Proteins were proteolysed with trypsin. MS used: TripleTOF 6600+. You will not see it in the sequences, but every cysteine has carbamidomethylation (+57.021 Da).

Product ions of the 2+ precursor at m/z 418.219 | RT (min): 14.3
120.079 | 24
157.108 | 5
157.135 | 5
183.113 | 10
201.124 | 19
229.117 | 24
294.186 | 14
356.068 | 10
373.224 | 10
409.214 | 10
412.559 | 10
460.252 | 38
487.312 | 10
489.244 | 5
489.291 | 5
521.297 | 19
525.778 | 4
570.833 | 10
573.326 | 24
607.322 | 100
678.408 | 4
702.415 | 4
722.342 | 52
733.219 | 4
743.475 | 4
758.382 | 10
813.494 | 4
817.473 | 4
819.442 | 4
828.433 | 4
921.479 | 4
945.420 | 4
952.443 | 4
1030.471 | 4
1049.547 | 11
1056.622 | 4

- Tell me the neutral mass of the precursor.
  By the relation M = (m/z − 1.00728) × 2, M is 834.423 Da.

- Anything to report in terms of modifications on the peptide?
  No, none to report.

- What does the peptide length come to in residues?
  Residue count: 7.

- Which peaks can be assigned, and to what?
  y3 +TPR 373.224, y4 +S 460.252, y5 +F 607.322, y6 +D 722.342, b2 +LD 229.117, y1-18 157.108, a2 201.124, prec-18(2+) 409.214, immonium F 120.079

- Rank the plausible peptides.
  1. LDFSTPR - 95%

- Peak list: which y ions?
  y3, y4, y5 and y6.

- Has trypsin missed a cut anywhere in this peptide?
  No site was missed.

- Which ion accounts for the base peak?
  The annotation at m/z 607.322 is y5, which stands for the last 5 residues (FSTPR), charge 1+.